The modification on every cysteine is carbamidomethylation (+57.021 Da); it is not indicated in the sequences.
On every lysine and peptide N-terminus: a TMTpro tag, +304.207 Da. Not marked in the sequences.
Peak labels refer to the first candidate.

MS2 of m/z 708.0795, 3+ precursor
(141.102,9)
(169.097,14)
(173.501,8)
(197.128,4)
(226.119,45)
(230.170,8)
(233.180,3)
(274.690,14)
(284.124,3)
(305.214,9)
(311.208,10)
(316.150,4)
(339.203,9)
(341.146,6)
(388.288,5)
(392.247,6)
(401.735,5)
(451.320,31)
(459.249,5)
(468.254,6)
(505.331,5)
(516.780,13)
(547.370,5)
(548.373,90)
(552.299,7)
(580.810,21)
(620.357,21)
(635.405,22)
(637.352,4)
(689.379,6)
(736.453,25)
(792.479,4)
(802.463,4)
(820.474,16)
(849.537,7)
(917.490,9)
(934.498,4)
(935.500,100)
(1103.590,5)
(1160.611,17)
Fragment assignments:
141.102 → int PA-CO
169.097 → int PA
226.119 → int PAG
274.690 → y2^2+
284.124 → int DPA
305.214 → whole tag
316.150 → int LDS
339.203 → int PAGL
341.146 → int DPAG
392.247 → b1
451.320 → y1
505.331 → b2
548.373 → y2
620.357 → b3
635.405 → y3
689.379 → b4-H2O
736.453 → y4
792.479 → a5
802.463 → b5-H2O
820.474 → b5
849.537 → y5
917.490 → b6-H2O
935.500 → b6
1103.590 → b8
1160.611 → b9
Rank 1: SLDSLDPAGLLTSPK, probability 99%
Precursor error: -0.5 ppm; Backbone bonds with an ion: 12 of 14; Order not fixed by the main ion series: S4-L5, P7-A8

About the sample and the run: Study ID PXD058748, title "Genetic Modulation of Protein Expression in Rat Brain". The sample derives from Rattus norvegicus. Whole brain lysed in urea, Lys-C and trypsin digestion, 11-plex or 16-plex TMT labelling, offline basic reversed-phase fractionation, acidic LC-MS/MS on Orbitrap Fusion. Sample details: material: whole brain. Proteolysis: trypsin. Acquisition details: instrument Orbitrap Fusion, fragmentation HCD.